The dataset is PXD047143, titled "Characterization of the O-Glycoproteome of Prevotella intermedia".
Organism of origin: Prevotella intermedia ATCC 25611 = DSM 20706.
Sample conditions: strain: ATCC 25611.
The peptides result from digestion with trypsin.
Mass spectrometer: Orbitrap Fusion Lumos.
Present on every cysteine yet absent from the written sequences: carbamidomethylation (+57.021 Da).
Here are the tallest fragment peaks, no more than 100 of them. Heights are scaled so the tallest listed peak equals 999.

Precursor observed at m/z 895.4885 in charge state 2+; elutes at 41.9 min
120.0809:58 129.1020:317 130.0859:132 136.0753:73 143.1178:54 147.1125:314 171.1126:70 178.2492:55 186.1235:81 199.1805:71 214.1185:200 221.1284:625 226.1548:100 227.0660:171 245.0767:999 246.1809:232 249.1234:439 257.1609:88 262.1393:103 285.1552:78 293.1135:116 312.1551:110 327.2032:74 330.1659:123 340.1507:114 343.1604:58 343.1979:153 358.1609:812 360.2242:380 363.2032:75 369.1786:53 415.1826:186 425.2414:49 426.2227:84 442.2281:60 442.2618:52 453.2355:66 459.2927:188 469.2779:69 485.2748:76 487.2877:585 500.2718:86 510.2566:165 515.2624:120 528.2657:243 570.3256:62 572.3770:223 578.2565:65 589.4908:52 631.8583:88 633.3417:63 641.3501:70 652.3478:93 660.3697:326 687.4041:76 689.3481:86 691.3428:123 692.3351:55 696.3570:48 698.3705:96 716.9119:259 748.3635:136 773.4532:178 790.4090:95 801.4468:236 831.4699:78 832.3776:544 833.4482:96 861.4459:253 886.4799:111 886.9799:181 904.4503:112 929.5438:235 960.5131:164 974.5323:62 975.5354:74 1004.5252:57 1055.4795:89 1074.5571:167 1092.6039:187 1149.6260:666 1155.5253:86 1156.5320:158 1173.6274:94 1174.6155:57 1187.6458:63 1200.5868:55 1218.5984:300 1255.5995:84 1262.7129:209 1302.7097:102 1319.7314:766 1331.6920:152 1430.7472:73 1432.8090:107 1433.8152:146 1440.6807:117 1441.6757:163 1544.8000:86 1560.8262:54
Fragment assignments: 129.1020 -> y1-18 | 130.0859 -> y1-17 | 136.0753 -> Imm-Y | 143.1178 -> int(IG-28) | 147.1125 -> y1 | 171.1126 -> int(IG) | 186.1235 -> int(VN-28) | 214.1185 -> int(VN) | 227.0660 -> b2-18 | 245.0767 -> b2 | 246.1809 -> y2 | 327.2032 -> int(IVN) | 330.1659 -> a3 | 340.1507 -> b3-18 | 343.1604 -> int(NDI) | 343.1979 -> y3-17 | 358.1609 -> b3 | 360.2242 -> y3 | 442.2281 -> int(NDIV) | 442.2618 -> y4-17 | 453.2355 -> b4-18 | 459.2927 -> y4 | 500.2718 -> a5 | 510.2566 -> b5-18 | 528.2657 -> b5 | 572.3770 -> y5 | 631.8583 -> y11^2 | 641.3501 -> b6 | 660.3697 -> y12^2 | 687.4041 -> y6 | 698.3705 -> b7 | 716.9119 -> y13^2 | 773.4532 -> y14^2 | 801.4468 -> y7 | 886.4799 -> p-18^2 | 886.9799 -> p-17^2 | 929.5438 -> y8 | 1092.6039 -> y9 | 1149.6260 -> y10 | 1200.5868 -> b11-18 | 1218.5984 -> b11 | 1262.7129 -> y11 | 1302.7097 -> y12-17 | 1319.7314 -> y12 | 1331.6920 -> b12 | 1430.7472 -> b13 | 1432.8090 -> y13 | 1433.8152 -> y13 M+1 | 1544.8000 -> b14
Leading candidate: EDIIGLGYKNDIVNVK
Posterior probability: 0.99
Elemental formula: C80H132N20O26
Calculated monoisotopic mass: 1788.9622 Da
Explained intensity: 61%
Bond coverage: 14 of 15
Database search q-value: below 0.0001
Observed mass: 1788.962 Da